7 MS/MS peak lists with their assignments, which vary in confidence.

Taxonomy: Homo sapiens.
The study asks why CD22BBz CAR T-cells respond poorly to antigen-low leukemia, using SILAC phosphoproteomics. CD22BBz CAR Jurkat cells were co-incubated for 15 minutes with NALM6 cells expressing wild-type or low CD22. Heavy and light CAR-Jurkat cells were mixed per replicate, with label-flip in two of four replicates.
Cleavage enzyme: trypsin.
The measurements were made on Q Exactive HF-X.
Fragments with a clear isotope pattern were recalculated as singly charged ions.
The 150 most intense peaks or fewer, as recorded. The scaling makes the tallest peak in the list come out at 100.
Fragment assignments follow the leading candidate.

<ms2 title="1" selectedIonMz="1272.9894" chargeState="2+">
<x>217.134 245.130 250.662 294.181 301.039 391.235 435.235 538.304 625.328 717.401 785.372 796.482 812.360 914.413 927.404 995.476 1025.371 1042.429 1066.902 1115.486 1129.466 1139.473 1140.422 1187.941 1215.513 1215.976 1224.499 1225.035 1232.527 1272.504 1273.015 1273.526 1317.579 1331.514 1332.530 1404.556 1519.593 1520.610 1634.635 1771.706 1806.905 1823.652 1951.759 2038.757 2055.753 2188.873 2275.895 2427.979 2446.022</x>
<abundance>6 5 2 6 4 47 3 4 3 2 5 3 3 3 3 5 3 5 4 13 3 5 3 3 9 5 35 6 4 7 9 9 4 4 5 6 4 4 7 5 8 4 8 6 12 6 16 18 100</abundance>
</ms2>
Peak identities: 294.181 y(2) | 391.235 y(3) | 538.304 y(4) | 625.328 y(5) | 785.372 y(6) | 812.360 b(8)-H3PO4 | 914.413 y(7) | 927.404 b(9)-H3PO4 | 1025.371 b(9) | 1042.429 b(10)-H3PO4 | 1115.486 y(9) | 1129.466 b(11)-H3PO4 | 1140.422 b(10) | 1331.514 b(13)-H3PO4 | 1404.556 y(12) | 1519.593 y(13) | 1634.635 y(14) | 1771.706 y(15) | 2055.753 b(19)-H3PO4 | 2188.873 y(19)-H3PO4 | 2275.895 y(20)-H3PO4
ID: AVSGYQS[Phospho]HDDSSDNSEC[Carbamidomethyl]SFPFK at M+1
Confidence: weak
Other candidates: AVS[Phospho]GYQSHDDSSDNSEC[Carbamidomethyl]SFPFK at M+1 (weak)
Organism: Homo sapiens

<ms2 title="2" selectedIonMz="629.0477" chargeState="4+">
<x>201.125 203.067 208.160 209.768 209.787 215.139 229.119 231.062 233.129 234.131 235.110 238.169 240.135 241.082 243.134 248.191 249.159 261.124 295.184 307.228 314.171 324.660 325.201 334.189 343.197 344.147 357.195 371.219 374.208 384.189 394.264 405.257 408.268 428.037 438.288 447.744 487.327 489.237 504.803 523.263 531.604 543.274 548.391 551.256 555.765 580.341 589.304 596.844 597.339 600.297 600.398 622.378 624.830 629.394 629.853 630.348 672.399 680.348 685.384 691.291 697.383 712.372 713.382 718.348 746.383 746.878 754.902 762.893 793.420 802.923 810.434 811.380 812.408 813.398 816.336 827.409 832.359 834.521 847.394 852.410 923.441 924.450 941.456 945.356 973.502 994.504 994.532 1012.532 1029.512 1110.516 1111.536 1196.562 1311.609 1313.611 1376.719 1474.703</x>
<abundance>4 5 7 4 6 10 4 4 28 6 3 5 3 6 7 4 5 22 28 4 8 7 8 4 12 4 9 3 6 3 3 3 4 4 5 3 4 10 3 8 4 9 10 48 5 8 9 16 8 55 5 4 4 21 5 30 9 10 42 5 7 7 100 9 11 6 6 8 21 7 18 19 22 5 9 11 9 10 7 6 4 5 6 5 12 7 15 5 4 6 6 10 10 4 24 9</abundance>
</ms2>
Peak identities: 238.169 y(2) | 325.201 y(3) | 344.147 int. IDD | 357.195 b(6)^2 | 371.219 y(7)-H3PO4^2 | 374.208 int. LPY | 438.288 y(4) | 489.237 int. PYID | 543.274 b(4) | 555.765 y(10)^2 | 600.297 b(5) | 672.399 y(6) | 685.384 a(6) | 713.382 b(6) | 810.434 b(7) | 973.502 b(8) | 1012.532 y(10)-H3PO4 | 1110.516 y(10)
ID: R[Label:13C(6)]HQDGLPYIDDSPSSS[Phospho]PHLSSK[Label:2H(4)]
Confidence: strong
Other candidates: R[Label:13C(6)]HQDGLPYIDDSPSS[Phospho]SPHLSSK[Label:2H(4)] (very weak)
Molecular formula: C97[13C]6H156[2H]4N31O40P; Organism: Homo sapiens

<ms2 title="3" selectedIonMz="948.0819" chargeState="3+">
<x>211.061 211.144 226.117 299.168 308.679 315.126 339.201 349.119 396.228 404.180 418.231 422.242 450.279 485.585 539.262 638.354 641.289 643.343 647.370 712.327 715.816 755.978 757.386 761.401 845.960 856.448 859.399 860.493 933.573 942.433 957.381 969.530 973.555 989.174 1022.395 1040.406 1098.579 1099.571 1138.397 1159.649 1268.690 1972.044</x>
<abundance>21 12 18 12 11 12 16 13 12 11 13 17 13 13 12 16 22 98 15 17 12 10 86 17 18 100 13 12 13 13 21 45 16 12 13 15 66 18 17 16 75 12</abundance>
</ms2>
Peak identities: 211.144 int. PL | 226.117 int. PQ | 315.126 b(4)-H2O | 339.201 int. PLQ | 396.228 int. PLQG | 404.180 b(5) | 418.231 y(4) | 638.354 int. PLQGLE | 643.343 y(6) | 757.386 y(7) | 856.448 y(8) | 957.381 b(10)-H3PO4 | 969.530 y(9) | 1098.579 y(10) | 1138.397 b(11)-H3PO4 | 1268.690 y(12)
ID: SSGTAS[Phospho]S[Phospho]VAFT[Phospho]PLQGLEIVNPQAAEK
Confidence: weak
Other candidates: S[Phospho]SGTAS[Phospho]SVAFT[Phospho]PLQGLEIVNPQAAEK (very weak); S[Phospho]SGTASS[Phospho]VAFT[Phospho]PLQGLEIVNPQAAEK (very weak)

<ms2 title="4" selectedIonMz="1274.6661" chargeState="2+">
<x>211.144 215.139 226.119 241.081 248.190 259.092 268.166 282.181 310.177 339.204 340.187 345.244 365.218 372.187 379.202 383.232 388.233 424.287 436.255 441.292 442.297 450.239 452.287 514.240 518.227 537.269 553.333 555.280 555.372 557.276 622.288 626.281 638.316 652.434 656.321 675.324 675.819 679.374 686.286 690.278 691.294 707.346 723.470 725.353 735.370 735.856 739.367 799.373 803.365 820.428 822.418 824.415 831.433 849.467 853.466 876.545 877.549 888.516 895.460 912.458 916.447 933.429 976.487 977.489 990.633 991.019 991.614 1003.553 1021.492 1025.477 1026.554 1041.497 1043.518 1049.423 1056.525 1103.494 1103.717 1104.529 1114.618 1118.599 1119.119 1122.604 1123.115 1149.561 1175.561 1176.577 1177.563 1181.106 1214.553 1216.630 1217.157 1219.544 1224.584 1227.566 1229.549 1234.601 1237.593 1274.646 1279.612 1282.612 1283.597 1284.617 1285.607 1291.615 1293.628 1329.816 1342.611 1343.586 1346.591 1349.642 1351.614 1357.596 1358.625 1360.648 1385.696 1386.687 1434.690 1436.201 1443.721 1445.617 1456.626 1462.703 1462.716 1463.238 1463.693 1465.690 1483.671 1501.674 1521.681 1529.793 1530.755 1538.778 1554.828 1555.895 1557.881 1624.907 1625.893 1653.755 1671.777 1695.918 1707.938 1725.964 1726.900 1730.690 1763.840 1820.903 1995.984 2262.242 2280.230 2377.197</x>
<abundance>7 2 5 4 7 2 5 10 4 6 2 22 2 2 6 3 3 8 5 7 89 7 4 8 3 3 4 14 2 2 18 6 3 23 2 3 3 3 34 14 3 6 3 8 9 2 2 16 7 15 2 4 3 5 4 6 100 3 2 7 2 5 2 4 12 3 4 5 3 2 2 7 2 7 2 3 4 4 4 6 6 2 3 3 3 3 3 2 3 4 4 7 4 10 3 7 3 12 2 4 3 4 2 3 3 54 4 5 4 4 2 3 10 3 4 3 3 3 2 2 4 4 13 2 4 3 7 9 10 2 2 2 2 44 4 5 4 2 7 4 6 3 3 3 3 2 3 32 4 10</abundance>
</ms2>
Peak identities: 211.144 int. IP | 226.119 int. PGA | 248.190 y(2) | 268.166 b(3) | 282.181 int. PLA | 339.204 int. LPGA | 340.187 int. PEL | 345.244 y(3) | 383.232 int. PLAT | 424.287 y(4)-H2O | 436.255 int. PGAPL | 442.297 y(4) | 452.287 b(5) | 553.333 b(6) | 555.280 int. PLATGD | 555.372 y(5) | 652.434 y(6) | 723.470 y(7) | 877.549 y(9) | 895.460 b(10)-H3PO4 | 990.633 y(10) | 1103.717 y(11) | 1181.106 y(23)-NH3^2 | 1219.544 b(12) | 1329.816 y(13) | 1445.617 b(14) | 1555.895 y(15) | 1624.907 y(16)-H3PO4 | 1653.755 b(16)-H2O | 1671.777 b(16) | 1725.964 y(17)-H3PO4 | 1995.984 y(19) | 2280.230 y(23)-H3PO4
ID: GIPLATGDTS[Phospho]PEPELLPGAPLPPPK[Label:2H(4)]
Confidence: strong
Other candidates: GIPLATGDT[Phospho]SPEPELLPGAPLPPPK[Label:2H(4)] (very weak)
Molecular formula: C113H179[2H]4N26O38P; Organism: Homo sapiens

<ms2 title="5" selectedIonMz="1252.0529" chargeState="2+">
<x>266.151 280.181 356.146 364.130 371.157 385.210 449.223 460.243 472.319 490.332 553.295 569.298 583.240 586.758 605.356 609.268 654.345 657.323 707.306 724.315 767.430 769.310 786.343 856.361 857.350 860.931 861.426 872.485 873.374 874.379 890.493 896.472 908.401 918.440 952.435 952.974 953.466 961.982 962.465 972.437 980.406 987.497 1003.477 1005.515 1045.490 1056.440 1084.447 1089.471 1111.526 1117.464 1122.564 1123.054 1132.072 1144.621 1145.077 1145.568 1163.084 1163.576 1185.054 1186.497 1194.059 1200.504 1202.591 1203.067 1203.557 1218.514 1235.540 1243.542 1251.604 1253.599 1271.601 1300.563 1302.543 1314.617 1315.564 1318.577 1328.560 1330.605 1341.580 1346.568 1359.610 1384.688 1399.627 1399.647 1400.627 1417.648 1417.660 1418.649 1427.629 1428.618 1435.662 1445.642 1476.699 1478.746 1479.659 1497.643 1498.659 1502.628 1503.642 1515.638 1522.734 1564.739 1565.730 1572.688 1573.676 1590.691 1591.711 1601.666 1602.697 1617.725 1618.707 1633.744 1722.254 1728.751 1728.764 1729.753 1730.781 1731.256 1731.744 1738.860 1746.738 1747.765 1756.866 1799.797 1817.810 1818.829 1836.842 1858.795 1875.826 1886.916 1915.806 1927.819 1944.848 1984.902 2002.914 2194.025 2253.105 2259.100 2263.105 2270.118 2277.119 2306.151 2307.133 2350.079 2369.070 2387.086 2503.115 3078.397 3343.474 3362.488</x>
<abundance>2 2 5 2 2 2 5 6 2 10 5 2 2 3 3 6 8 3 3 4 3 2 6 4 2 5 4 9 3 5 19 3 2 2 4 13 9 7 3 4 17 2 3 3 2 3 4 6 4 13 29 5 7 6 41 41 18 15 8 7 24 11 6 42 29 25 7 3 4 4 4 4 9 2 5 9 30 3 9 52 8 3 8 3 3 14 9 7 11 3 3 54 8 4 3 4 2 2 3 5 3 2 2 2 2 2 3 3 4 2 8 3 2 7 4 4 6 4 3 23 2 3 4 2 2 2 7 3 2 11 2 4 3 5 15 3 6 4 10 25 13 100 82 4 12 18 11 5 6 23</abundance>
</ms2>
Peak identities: 385.210 b(4)-H3PO4 | 472.319 y(3)-H2O | 490.332 y(3) | 569.298 b(6)-H3PO4 | 605.356 y(4) | 872.485 y(7)-H2O | 890.493 y(7) | 961.982 y(17)-H3PO4^2 | 987.497 y(8)-H2O | 1005.515 y(8) | 1186.497 y(20)-H2O^2 | 1203.067 parent-H3PO4^2 | 1243.542 parent-NH3^2 | 1271.601 y(10) | 1384.688 y(11) | 1515.638 b(14)-H3PO4 | 1572.688 b(15)-H3PO4 | 1738.860 y(15)-H3PO4 | 1836.842 y(15) | 1915.806 b(18)-H3PO4 | 2002.914 y(17)-H2O
ID: LSTT[Phospho]PSPTSS[Phospho]LHEDGVEDFR[Label:13C(6)]R[Label:13C(6)]
Confidence: very weak
Other candidates: LSTTPS[Phospho]PTSS[Phospho]LHEDGVEDFR[Label:13C(6)]R[Label:13C(6)] (very weak); LSTT[Phospho]PS[Phospho]PTSSLHEDGVEDFR[Label:13C(6)]R[Label:13C(6)] (very weak); LSTT[Phospho]PSPTS[Phospho]SLHEDGVEDFR[Label:13C(6)]R[Label:13C(6)] (very weak)

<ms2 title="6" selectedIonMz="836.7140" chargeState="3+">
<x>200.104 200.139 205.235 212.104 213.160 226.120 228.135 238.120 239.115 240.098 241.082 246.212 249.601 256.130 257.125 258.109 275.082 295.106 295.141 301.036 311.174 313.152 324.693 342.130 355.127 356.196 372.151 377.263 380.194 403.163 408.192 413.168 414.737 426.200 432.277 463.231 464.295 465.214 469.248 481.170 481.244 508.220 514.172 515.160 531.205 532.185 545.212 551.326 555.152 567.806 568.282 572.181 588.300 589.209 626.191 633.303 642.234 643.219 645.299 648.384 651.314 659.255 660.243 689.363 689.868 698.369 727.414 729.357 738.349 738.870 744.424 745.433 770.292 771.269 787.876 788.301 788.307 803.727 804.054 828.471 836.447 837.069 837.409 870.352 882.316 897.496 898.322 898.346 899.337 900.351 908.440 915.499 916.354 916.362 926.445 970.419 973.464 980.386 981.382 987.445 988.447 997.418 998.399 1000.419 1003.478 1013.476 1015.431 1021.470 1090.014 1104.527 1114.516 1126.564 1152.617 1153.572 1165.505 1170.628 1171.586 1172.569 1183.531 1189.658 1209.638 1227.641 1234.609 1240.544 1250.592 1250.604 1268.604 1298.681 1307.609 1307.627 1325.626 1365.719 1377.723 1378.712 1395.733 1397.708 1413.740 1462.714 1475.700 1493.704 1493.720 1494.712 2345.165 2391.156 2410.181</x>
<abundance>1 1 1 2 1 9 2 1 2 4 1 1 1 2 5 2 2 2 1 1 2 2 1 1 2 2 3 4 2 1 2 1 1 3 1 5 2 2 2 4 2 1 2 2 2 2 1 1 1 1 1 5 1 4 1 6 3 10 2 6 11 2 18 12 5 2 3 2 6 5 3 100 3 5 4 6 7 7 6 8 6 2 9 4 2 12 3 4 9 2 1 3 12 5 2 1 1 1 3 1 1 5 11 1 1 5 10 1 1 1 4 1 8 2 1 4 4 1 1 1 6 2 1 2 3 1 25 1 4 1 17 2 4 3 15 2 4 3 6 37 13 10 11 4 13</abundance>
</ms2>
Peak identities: 200.104 int. AQ | 200.139 int. QV-CO | 212.104 int. GPG | 226.120 int. PAG | 228.135 int. QV | 238.120 int. PGT-H2O | 240.098 b(2)-H2O | 241.082 b(2)-NH3 | 256.130 int. PGT | 257.125 int. QQ | 258.109 b(2) | 275.082 int. NC[Carbamidomethyl] | 313.152 int. GPGT | 324.693 y(6)^2 | 355.127 b(3)-NH3 | 356.196 int. QQV | 372.151 b(3) | 377.263 y(3) | 380.194 int. PAGPG | 414.737 y(8)-H3PO4^2 | 464.295 y(4) | 481.244 int. PAGPGT | 514.172 b(4)-H2O | 515.160 b(4)-NH3 | 532.185 b(4) | 551.326 y(5) | 572.181 b(5)-NH3 | 589.209 b(5) | 642.234 b(6)-H2O | 643.219 b(6)-NH3 | 648.384 y(6) | 660.243 b(6) | 698.369 y(15)-H3PO4^2 | 727.414 y(7)-H2O | 738.349 y(15)-H2O^2 | 745.433 y(7) | 770.292 b(7)-H2O | 771.269 b(7)-NH3 | 788.301 b(7) | 828.471 y(8)-H3PO4 | 898.346 b(8)-H2O | 899.337 b(8)-NH3 | 908.440 y(8)-H2O | 915.499 y(9)-H3PO4 | 916.354 b(8) | 926.445 y(8) | 997.418 b(9)-H2O | 998.399 b(9)-NH3 | 1013.476 y(9) | 1015.431 b(9) | 1114.516 y(10) | 1165.505 b(11)-H2O | 1170.628 y(12)-H3PO4 | 1183.531 b(11) | 1227.641 y(13)-H3PO4 | 1240.544 b(12) | 1250.592 y(12)-H2O | 1268.604 y(12) | 1298.681 y(14)-H3PO4 | 1307.609 y(13)-H2O | 1325.626 y(13) | 1395.733 y(15)-H3PO4 | 1475.700 y(15)-H2O | 1493.704 y(15) | 1494.712 y(15) 13C
ID: QENC[Carbamidomethyl]GAQQVPAGPGTST[Phospho]PPSSPVR[Label:13C(6)]
Confidence: very strong
Molecular formula: C93[13C]6H161N32O40PS; Organism: Homo sapiens

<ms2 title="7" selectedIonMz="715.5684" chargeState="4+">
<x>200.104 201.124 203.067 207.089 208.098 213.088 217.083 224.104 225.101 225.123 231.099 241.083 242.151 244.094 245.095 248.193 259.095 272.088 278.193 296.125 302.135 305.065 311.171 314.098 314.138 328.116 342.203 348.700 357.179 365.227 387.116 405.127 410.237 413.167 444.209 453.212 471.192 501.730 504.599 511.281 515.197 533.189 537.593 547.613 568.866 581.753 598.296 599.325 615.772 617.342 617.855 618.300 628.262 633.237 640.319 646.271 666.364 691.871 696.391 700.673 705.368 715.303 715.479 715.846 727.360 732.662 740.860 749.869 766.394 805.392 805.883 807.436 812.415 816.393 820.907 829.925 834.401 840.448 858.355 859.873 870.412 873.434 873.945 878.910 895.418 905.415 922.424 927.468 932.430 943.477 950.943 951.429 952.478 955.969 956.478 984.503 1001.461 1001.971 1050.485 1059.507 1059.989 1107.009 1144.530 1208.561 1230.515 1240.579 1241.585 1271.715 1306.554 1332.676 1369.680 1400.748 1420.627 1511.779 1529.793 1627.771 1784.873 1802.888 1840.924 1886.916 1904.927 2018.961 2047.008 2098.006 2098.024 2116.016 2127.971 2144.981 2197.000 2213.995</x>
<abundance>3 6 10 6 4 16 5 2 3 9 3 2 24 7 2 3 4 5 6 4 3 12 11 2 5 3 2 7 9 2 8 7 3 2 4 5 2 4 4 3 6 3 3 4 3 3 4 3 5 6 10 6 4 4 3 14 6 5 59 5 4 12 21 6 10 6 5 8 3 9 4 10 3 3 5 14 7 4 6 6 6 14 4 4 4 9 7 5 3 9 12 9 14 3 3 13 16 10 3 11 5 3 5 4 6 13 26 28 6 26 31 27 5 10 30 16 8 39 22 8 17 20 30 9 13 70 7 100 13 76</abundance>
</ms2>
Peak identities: 203.067 int. DS | 207.089 int. HS-H2O | 213.088 int. DP | 217.083 int. DT | 225.101 int. HS | 225.123 b(2)-NH3 | 231.099 int. EE-CO | 241.083 int. EE-H2O | 242.151 b(2) | 244.094 int. QD | 245.095 int. QD 13C | 259.095 int. EE | 278.193 y(2) | 296.125 int. PDT-H2O | 314.138 int. PDT | 328.116 int. DPD | 348.700 y(6)^2 | 357.179 b(3) | 365.227 y(3) | 405.127 int. DSSD | 444.209 b(4) | 628.262 b(6)-H2O | 646.271 b(6) | 696.391 y(6) | 740.860 y(13)-H2O^2 | 749.869 y(13)^2 | 805.883 y(14)-NH3^2 | 829.925 y(15)-H3PO4^2 | 858.355 b(8) | 873.434 y(16)-H3PO4^2 | 878.910 y(15)^2 | 922.424 y(16)^2 | 950.943 y(17)^2 | 952.478 y(18)-H3PO4^2 | 1001.461 y(18)^2 | 1001.971 y(18)^2 13C | 1271.715 y(12)-H3PO4 | 1369.680 y(12) | 1400.748 y(13)-H3PO4 | 1529.793 y(14)-H3PO4 | 1627.771 y(14) | 1802.888 y(17)-H3PO4 | 2018.961 y(19)-H3PO4 | 2116.016 y(20)-H3PO4 | 2213.995 y(20)
ID: LQDSSDPDTGSEEEGSSR[Label:13C(6)]LS[Phospho]PPHSPR[Label:13C(6)]
Confidence: moderate
Other candidates: LQDSSDPDTGSEEEGS[Phospho]SR[Label:13C(6)]LSPPHSPR[Label:13C(6)] (very weak); LQDSSDPDTGSEEEGSS[Phospho]R[Label:13C(6)]LSPPHSPR[Label:13C(6)] (very weak)
Organism: Homo sapiens